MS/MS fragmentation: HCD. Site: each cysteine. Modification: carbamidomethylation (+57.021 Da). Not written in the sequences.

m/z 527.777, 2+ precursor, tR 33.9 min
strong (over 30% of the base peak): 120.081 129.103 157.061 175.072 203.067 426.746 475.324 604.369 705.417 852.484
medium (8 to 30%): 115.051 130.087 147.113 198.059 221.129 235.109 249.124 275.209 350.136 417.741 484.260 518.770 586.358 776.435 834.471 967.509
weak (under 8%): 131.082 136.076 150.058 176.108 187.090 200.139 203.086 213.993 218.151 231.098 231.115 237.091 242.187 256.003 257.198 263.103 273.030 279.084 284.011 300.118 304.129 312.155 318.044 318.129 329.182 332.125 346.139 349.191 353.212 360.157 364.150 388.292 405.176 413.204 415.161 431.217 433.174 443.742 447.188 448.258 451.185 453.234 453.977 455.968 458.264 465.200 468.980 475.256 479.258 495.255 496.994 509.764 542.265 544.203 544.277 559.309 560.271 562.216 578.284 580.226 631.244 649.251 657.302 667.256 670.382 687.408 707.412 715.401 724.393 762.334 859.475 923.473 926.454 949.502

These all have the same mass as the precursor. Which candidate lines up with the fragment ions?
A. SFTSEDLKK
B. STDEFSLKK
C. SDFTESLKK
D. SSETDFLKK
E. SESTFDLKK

(C)
A count of matched b and y ions gives 7 for A, 8 for B, 16 for C, 7 for D and 6 for E.

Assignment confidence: firm, 99%
Fragment matches:
147.113 → y1
275.209 → y2
388.292 → y3
475.324 → y4
604.369 → y5
705.417 → y6
353.212 → y6^2
852.484 → y7
426.746 → y7^2
967.509 → y8
484.260 → y8^2
203.067 → b2
350.136 → b3
451.185 → b4
580.226 → b5
667.256 → b6
129.103 → y1-H2O
130.087 → y1-NH3
257.198 → y2-H2O
586.358 → y5-H2O
687.408 → y6-H2O
834.471 → y7-H2O
417.741 → y7-H2O^2
949.502 → y8-H2O
475.256 → y8-H2O^2
332.125 → b3-H2O
433.174 → b4-H2O
562.216 → b5-H2O
649.251 → b6-H2O
762.334 → b7-H2O
175.072 → a2
518.770 → p-H2O^2
221.129 → internal FT-CO
231.098 → internal TE
231.115 → internal FT-H2O
235.109 → internal DF-CO
242.187 → internal LK
249.124 → internal FT
263.103 → internal DF
300.118 → internal TES-H2O
318.129 → internal TES
346.139 → internal DFT-H2O
364.150 → internal DFT
431.217 → internal TESL
458.264 → internal ESLK
465.200 → internal FTES
120.081 → F immonium